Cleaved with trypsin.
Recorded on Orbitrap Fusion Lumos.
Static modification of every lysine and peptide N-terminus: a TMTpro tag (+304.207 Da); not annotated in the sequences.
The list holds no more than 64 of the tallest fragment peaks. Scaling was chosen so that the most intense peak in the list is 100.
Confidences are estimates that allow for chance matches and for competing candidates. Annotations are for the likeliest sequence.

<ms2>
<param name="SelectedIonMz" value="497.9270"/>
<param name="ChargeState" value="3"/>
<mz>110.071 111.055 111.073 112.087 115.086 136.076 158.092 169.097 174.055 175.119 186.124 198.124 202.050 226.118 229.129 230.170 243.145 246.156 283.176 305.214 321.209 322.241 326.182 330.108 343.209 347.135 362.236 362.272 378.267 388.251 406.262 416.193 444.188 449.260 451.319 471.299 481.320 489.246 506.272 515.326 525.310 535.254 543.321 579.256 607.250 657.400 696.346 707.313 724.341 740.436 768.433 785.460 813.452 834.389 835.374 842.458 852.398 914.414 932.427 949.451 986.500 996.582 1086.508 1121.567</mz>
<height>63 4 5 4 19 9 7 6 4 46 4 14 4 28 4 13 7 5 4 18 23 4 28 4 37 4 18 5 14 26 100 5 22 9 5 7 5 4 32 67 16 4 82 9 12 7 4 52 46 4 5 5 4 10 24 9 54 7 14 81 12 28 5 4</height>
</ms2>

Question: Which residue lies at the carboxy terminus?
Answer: The residue is arginine (R).

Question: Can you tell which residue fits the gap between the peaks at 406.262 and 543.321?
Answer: The spacing of 137.059 matches histidine (H), whose residue mass is 137.059.

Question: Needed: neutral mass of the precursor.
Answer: 1490.759 Da; that is (m/z − 1.00728) times 3.

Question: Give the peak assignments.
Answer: 175.119: y1+ | 246.156: y2+ | 343.209: y3+ | 506.272: y4+ | 724.341: y5+ | 852.398: y6+ | 949.451: y7+ | 1086.508: y8+ | 406.262: b1+ | 543.321: b2+ | 768.433: b4+ | 986.500: b5+ | 158.092: y1-NH3+ | 229.129: y2-NH3+ | 326.182: y3-NH3+ | 489.246: y4-NH3+ | 707.313: y5-NH3+ | 835.374: y6-NH3+ | 932.427: y7-NH3+ | 525.310: b2-H2O+ | 378.267: a1+ | 515.326: a2+ | 740.436: a4+ | 169.097: int PA | 198.124: int PQ-CO | 226.118: int PQ | 347.135: int QW(diox) | 444.188: int PQW(diox) | 607.250: int PQW(diox)Y | 110.071: imm. H | 112.087: imm. R-NH3 | 136.076: imm. Y | 305.214: cleaved tag | 111.073: imm. H isotope

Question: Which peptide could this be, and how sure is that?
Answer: THPQW(diox)YPAR, good, 90%

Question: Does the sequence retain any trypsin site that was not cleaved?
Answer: None present.

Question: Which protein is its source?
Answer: Very-long-chain enoyl-CoA reductase (Tecr, Q9CY27), residues 39 to 47.

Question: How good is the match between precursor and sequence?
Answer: The error is 0.0 ppm relative to the theoretical m/z of 497.9270.

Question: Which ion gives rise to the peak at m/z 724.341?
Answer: The ion at m/z 724.341 is y5+, corresponding to the last 5 residues (WYPAR), charge 1+.